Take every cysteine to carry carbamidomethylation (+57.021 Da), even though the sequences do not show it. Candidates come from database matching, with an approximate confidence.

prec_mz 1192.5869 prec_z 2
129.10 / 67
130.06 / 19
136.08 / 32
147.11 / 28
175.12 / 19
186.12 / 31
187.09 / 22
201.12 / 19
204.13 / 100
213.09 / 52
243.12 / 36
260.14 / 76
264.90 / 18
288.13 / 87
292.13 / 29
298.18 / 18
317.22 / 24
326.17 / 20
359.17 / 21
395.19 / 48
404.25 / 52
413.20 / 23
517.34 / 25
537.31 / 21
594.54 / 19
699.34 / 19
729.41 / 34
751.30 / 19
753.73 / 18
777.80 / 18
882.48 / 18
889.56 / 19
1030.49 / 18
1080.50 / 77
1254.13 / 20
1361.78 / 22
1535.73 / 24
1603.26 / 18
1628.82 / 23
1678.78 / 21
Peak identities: [(147.11, "y1"), (204.13, "y2"), (317.22, "y3"), (404.25, "y4"), (517.34, "y5"), (729.41, "y7"), (288.13, "b2"), (359.17, "b3"), (129.10, "y1-18"), (186.12, "y2-18"), (260.14, "a2"), (326.17, "int PDI"), (413.20, "int PDIS"), (136.08, "Imm-Y")]
Possible sequences:
#1 TWANYSDCLRFLQPDISIGK - 90%
PTMs: only the fixed ones
Formula: C107H162N28O32S
Calculated monoisotopic mass: 2383.1631 Da
Matched intensity: 49%
Neutral mass: 2383.159 Da
Order not shown by the fragments: T1-W2, N4-Q13, P14-D15

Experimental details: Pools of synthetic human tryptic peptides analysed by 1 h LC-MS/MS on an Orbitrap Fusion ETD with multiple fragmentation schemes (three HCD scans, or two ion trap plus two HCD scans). Fragmentation technique: HCD. Sample: chemically synthesised peptides.